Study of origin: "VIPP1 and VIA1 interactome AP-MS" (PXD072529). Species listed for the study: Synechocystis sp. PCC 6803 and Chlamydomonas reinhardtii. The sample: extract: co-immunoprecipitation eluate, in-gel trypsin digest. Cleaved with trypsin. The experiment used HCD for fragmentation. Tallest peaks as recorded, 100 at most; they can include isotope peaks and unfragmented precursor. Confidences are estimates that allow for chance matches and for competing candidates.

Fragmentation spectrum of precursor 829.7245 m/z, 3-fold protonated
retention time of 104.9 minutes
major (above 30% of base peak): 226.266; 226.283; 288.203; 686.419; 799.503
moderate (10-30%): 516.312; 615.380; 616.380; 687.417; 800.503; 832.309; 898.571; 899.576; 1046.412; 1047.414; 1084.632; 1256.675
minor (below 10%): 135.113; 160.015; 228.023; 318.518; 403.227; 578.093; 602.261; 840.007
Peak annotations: y7 = 799.50; y2 = 288.20; y6 = 686.42; y8 = 898.57; y7 M+1 = 800.50; b9 = 832.31; y10 = 1084.63; y12 = 1256.68; y8 M+1 = 899.58; b11 M+1 = 1047.41; y4 = 516.31; y5 = 615.38; b11 = 1046.41; y6 M+1 = 687.42; y5 M+1 = 616.38; y3 = 403.23; b7 = 602.26
Best hit: APAGM(ox)SADDVDANGDGEVLAVLDLR, probability 0.99
Molecular formula: C102H167N29O41S; Calculated mass: 2486.1595 Da; Precursor error: -3.1 ppm; Cleavages seen: 12 of 24; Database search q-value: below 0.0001; From protein: isoleucine--tRNA ligase (CHLRE_16g651750v5, A8J9F3); Position in protein: 973-997; Organism: Chlamydomonas reinhardtii